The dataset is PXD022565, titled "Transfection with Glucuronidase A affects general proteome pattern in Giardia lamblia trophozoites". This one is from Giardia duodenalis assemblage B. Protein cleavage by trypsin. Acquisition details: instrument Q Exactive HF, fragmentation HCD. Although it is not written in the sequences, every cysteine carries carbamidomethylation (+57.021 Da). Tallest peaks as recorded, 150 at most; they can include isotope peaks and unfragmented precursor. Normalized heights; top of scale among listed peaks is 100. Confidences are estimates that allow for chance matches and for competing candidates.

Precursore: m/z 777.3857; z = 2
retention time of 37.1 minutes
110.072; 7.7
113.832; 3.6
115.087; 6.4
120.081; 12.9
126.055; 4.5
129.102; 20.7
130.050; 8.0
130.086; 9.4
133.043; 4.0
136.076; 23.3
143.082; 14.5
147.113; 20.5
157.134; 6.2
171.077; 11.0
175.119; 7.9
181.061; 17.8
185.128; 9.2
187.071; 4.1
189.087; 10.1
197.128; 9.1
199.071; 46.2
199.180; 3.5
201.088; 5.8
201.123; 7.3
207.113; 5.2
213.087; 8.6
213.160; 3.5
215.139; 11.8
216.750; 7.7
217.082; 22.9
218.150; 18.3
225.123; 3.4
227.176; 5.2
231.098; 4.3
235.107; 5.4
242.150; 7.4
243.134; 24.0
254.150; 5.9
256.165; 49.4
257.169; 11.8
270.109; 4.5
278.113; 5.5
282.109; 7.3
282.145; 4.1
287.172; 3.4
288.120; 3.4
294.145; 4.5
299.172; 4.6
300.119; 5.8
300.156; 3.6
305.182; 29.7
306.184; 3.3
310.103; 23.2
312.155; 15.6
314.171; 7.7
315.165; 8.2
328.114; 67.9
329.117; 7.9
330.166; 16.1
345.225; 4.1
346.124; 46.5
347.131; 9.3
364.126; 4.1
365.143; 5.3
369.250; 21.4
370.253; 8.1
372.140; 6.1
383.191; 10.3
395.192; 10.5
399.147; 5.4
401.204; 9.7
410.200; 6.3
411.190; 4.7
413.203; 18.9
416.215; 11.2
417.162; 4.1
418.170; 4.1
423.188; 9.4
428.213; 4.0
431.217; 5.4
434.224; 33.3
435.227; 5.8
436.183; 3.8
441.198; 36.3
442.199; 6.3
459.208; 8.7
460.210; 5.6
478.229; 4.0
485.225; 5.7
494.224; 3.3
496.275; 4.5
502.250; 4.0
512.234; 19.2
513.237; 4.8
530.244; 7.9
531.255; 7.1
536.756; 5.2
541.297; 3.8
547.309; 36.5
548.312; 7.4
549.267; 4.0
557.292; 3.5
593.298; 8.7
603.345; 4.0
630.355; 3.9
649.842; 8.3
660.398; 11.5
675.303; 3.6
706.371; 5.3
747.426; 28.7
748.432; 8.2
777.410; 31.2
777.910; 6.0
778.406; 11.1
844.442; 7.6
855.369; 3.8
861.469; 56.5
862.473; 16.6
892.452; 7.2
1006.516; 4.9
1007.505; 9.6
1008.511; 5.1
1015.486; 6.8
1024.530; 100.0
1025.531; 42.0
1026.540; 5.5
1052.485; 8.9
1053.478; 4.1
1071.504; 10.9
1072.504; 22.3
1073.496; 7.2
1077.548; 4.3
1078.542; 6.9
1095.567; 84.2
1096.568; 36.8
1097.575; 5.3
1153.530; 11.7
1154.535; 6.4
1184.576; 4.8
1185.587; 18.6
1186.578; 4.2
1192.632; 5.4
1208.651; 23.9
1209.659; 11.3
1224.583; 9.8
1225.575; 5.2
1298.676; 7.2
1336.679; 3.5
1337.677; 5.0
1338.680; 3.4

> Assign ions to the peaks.
147.113: y1 | 218.150: y2 | 305.182: y3 | 434.224: y4 | 547.309: y5 | 660.398: y6 | 747.426: y7 | 861.469: y8 | 1024.530: y9 | 1095.567: y10 | 1208.651: y11 | 217.082: b2 | 346.124: b3 | 459.208: b4 | 530.244: b5 | 129.102: y1-H2O | 130.086: y1-NH3 | 201.123: y2-NH3 | 287.172: y3-H2O | 416.215: y4-H2O | 844.442: y8-NH3 | 1006.516: y9-H2O | 1007.505: y9-NH3 | 1077.548: y10-H2O | 1078.542: y10-NH3 | 199.071: b2-H2O | 328.114: b3-H2O | 441.198: b4-H2O | 512.234: b5-H2O | 675.303: b6-H2O | 189.087: a2 | 431.217: a4 | 502.250: a5 | 157.134: int LA-CO | 185.128: int LA | 199.180: int II-CO | 207.113: int AY-CO | 215.139: int EL-CO | 225.123: int EL-H2O | 227.176: int II | 235.107: int AY | 243.134: int EL | 270.109: int ESA-H2O | 278.113: int YN | 288.120: int ESA | 312.155: int SEL-H2O | 314.171: int ELA | 315.165: int NSI | 330.166: int SEL | 365.143: int YNS | 401.204: int SELA | 436.183: int AYNS | 478.229: int YNSI | 136.076: imm. Y | 306.184: y3 13C | 329.117: b3-H2O 13C | 347.131: b3 13C | 435.227: y4 13C | 442.199: b4-H2O 13C | 460.210: b4 13C | 513.237: b5-H2O 13C | 548.312: y5 13C | 748.432: y7 13C | 862.473: y8 13C | 1008.511: y9-NH3 13C | 1025.531: y9 13C | 1026.540: y9 13C2 | 1096.568: y10 13C | 1097.575: y10 13C2 | 1209.659: y11 13C

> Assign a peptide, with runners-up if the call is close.
ESELAYNSIIESAK (99%)

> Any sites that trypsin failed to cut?
None.